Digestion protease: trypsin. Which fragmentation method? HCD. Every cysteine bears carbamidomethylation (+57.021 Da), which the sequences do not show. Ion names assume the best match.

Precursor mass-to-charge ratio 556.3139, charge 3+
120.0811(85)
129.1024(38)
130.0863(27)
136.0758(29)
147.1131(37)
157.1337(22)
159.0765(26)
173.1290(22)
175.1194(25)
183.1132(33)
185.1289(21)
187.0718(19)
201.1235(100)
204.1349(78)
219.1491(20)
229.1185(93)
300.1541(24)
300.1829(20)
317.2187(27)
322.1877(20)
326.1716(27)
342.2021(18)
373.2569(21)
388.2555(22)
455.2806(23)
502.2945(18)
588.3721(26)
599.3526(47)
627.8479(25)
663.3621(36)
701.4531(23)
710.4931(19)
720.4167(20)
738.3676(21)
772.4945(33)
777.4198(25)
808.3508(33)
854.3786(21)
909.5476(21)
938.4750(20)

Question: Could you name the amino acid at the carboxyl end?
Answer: K, lysine.

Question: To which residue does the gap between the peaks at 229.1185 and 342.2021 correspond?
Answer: Taking the difference yields 113.0836, in agreement with leucine or isoleucine (L/I), residue mass 113.0841.

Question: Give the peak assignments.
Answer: 147.1131 [y1 +K]; 204.1349 [y2 +G]; 317.2187 [y3 +I]; 388.2555 [y4 +A]; 588.3721 [y6 +SI]; 701.4531 [y7 +L]; 772.4945 [y8 +A]; 909.5476 [y9 +H]; 455.2806 [y9++]; 627.8479 [y12++ +VDM]; 663.3621 [y13++ +A]; 777.4198 [y15++ +DL]; 229.1185 [b2 +ID]; 342.2021 [b3 +L]; 129.1024 [y1-H2O]; 130.0863 [y1-NH3]; 201.1235 [a2]; 157.1337 [int. LA-CO]; 185.1289 [int. LA]; 300.1541 [int. DLA]; 322.1877 [int. HAL]

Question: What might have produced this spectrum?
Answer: IDLAVDMHALSIAIGK 0.99

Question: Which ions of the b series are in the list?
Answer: b2 and b3.

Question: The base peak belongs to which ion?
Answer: The identity of the m/z 201.1235 peak is a2: the first 2 residues (ID), charge 1+, minus CO.

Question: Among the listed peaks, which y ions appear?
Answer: y1, y2, y3, y4, y6, y7, y8, y9, y12, y13 and y15.

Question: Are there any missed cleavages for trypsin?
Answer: Count: 0.